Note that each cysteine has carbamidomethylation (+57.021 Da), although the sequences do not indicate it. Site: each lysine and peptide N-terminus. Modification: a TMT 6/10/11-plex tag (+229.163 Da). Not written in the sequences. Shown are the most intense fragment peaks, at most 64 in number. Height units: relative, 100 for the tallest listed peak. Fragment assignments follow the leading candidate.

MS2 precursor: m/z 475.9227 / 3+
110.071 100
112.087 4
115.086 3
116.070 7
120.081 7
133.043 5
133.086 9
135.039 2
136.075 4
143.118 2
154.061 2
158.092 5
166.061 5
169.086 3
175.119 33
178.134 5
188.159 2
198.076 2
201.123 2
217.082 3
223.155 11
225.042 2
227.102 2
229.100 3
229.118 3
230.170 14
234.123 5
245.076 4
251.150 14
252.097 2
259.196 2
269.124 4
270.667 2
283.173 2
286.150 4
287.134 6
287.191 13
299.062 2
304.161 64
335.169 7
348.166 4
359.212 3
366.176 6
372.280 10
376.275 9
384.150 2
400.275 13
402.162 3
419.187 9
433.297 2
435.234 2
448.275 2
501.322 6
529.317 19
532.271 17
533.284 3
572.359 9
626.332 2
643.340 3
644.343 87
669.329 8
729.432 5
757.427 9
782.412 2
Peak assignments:
175.12	y1
304.16	y2
419.19	y3
532.27	y4
669.33	y5
335.17	y5 2+
782.41	y6
287.19	b1
400.28	b2
529.32	b3
644.34	b4
757.43	b5
158.09	y1-NH3
286.15	y2-H2O
287.13	y2-NH3
402.16	y3-NH3
259.20	a1
372.28	a2
501.32	a3
729.43	a5
201.12	internal-DL-CO
217.08	internal-ED-CO
223.16	internal-LH-CO
229.12	internal-DL
245.08	internal-ED
251.15	internal-LH
366.18	internal-DLH
110.07	immonium H
112.09	immonium R-NH3
230.17	intact tag
Matches: {"GLEDLHLDER": "99%"}
Modifications: only the fixed ones | Error: +0.0 ppm | Intensity explained: 80% | Backbone bonds with an ion: 9 of 9 | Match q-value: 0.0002 | From protein: Serine/threonine-protein kinase SMG1 (SMG1, Q96Q15) | Residues: 2156-2165

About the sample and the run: Origin (species): Homo sapiens. Sample details: strain: KKU-100; material: biliary tract cancer cells; extract: whole proteome. The protein sample was treated with trypsin for digestion. Spectra were acquired on Q Exactive.